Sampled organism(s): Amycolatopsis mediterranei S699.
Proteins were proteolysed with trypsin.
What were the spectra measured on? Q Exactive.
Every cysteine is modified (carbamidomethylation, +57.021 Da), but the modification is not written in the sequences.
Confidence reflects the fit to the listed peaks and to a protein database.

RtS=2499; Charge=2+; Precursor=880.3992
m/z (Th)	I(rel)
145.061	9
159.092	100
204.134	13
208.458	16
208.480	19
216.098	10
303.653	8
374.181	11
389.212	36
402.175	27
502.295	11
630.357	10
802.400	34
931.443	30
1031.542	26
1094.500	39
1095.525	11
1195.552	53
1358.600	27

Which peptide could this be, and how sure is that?
SGAWYTYEGDQLGQGK, probability 0.99

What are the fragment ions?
[(204.134, "y(2)"), (389.212, "y(4)"), (502.295, "y(5)"), (630.357, "y(6)"), (802.400, "y(8)"), (931.443, "y(9)"), (1094.500, "y(10)"), (1195.552, "y(11)"), (1358.600, "y(12)"), (145.061, "b(2)"), (216.098, "b(3)"), (402.175, "b(4)"), (374.181, "a(4)"), (159.092, "imm. W")]

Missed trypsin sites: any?
No missed cleavages.

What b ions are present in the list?
b2, b3 and b4.

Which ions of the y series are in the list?
y2, y4, y5, y6, y8, y9, y10, y11 and y12.